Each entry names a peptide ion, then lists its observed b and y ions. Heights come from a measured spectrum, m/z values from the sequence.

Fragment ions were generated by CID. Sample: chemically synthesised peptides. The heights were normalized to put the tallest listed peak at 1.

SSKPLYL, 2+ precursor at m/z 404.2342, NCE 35
132.102,0.240 [y1]; 175.071,0.160 [b2]; 257.155,0.010 [b5(2+)]; 295.165,0.190 [y2]; 303.166,0.050 [b3]; 317.202,0.020 [y5(2+)]; 338.687,0.190 [b6(2+)]; 505.302,0.120 [y4]
513.303,0.210 [b5]; 633.397,0.260 [y5]; 676.366,1.000 [b6]; 720.429,0.020 [y6]

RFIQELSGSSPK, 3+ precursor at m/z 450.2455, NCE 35
147.113,0.030 [y1]; 244.166,0.040 [y2]; 273.163,0.110 [b4(2+)]; 281.645,0.110 [y6(2+)]; 304.177,0.020 [b2]; 331.198,0.040 [y3]; 337.685,0.160 [b5(2+)]; 338.187,0.140 [y7(2+)]
394.227,0.530 [b6(2+)]; 402.709,0.020 [y8(2+)]; 417.261,0.140 [b3]; 418.230,0.120 [y4]; 437.743,1.000 [b7(2+)]; 466.253,0.050 [b8(2+)]; 475.251,0.490 [y5]; 509.769,0.070 [b9(2+)]
523.280,0.050 [y10(2+)]; 545.319,0.320 [b4]; 553.285,0.170 [b10(2+)]; 562.283,0.930 [y6]; 596.814,0.010 [y11(2+)]; 601.812,0.110 [b11(2+)]; 674.362,0.500 [b5]; 675.367,0.270 [y7]
787.446,0.100 [b6]; 804.410,0.050 [y8]

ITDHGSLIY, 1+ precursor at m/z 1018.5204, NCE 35
467.225,0.040 [b4]; 524.246,0.040 [b5]; 611.278,0.110 [b6]; 689.362,0.090 [y6]; 724.362,0.500 [b7]; 804.389,0.040 [y7]; 837.446,1.000 [b8]; 905.436,0.020 [y8]

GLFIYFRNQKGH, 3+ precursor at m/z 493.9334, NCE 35
171.113,0.050 [b2]; 213.098,0.020 [y2]; 318.181,0.140 [b3]; 370.202,0.030 [y6(2+)]; 431.265,0.060 [b4]; 443.736,0.180 [y7(2+)]; 449.253,0.030 [b7(2+)]; 469.252,0.020 [y4]
525.267,0.540 [y8(2+)]; 581.809,0.570 [y9(2+)]; 594.329,0.020 [b5]; 655.344,1.000 [y10(2+)]; 662.862,0.020 [b11(2+)]

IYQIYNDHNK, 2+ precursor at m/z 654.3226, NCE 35
261.156,0.080 [y2]; 277.155,0.180 [b2]; 395.678,0.020 [y6(2+)]; 398.215,0.130 [y3]; 405.213,0.520 [b3]; 513.242,0.090 [y4]; 516.249,0.330 [y8(2+)]; 518.297,0.130 [b4]
597.781,0.440 [y9(2+)]; 627.284,0.300 [y5]; 681.361,0.050 [b5]; 790.348,1.000 [y6]; 795.404,0.030 [b6]; 903.432,0.830 [y7]; 910.430,0.060 [b7]; 1031.490,0.450 [y8]
1047.489,0.170 [b8]; 1161.532,0.070 [b9]; 1194.554,0.030 [y9]

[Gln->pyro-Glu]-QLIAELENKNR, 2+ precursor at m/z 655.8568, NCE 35
225.123,0.040 [b2]; 289.162,0.180 [y2]; 330.675,0.010 [y5(2+)]; 338.207,0.500 [b3]; 387.217,0.110 [y6(2+)]; 409.245,0.350 [b4]; 417.257,0.170 [y3]; 451.738,0.130 [y7(2+)]
487.257,0.540 [y8(2+)]; 511.779,0.060 [b9(2+)]; 531.300,0.540 [y4]; 538.287,0.340 [b5]; 543.799,0.300 [y9(2+)]; 568.801,0.070 [b10(2+)]; 600.341,0.110 [y10(2+)]; 660.342,0.040 [y5]
773.426,1.000 [y6]; 780.414,0.110 [b7]; 894.457,0.020 [b8]; 902.469,0.470 [y7]; 973.506,0.360 [y8]; 1022.552,0.030 [b9]; 1136.595,0.090 [b10]

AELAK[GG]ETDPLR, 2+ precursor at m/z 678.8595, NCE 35
201.087,0.040 [b2]; 288.203,0.010 [y2]; 314.171,0.120 [b3]; 385.208,1.000 [b4]; 486.735,0.150 [b8(2+)]; 500.283,0.250 [y4]; 522.278,0.250 [y8(2+)]; 578.820,0.700 [y9(2+)]
591.804,0.010 [b10(2+)]; 601.330,0.300 [y5]; 627.346,0.280 [b5]; 643.341,0.030 [y10(2+)]; 730.373,0.600 [y6]; 756.389,0.130 [b6]; 857.436,0.160 [b7]; 972.463,0.870 [b8]
1043.548,0.200 [y8]; 1156.632,0.060 [y9]; 1182.600,0.080 [b10]